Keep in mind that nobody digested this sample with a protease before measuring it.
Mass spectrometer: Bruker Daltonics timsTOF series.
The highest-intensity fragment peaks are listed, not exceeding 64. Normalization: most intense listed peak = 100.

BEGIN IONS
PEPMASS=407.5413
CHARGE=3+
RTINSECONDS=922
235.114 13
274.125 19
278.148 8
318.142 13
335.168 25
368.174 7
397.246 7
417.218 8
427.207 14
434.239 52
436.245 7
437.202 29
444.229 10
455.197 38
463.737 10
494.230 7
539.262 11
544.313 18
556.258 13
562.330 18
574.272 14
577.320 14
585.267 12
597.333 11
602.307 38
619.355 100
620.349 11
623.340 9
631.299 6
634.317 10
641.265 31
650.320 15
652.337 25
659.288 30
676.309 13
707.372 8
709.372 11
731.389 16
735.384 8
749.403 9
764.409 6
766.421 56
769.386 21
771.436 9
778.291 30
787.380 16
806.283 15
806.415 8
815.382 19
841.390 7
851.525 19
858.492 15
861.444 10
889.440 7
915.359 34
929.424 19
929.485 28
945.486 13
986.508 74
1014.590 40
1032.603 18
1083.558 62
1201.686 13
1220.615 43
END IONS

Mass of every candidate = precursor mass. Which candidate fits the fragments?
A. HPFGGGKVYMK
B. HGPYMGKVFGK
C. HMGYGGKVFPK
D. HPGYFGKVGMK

D, which is HPGYFGKVGMK. b and y ions matched to peaks: 4 for A, 4 for B, 1 for C and 13 for D.

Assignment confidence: firm, 99%
Fragment ions:
  235.114 b_2
  274.125 b_3-H2O
  278.148 y_2
  318.142 y_3-NH3
  335.168 y_3
  417.218 y_4-NH3
  427.207 a_4
  434.239 y_4
  455.197 b_4
  562.330 y_5
  619.355 y_6
  620.349 y_6 isotope
  631.299 a_6
  641.265 b_6-H2O
  650.320 int PGYFGK
  659.288 b_6
  749.403 y_7-NH3
  766.421 y_7
  787.380 b_7
  929.485 y_8
  986.508 y_9
  1083.558 y_10
  1220.615 precursor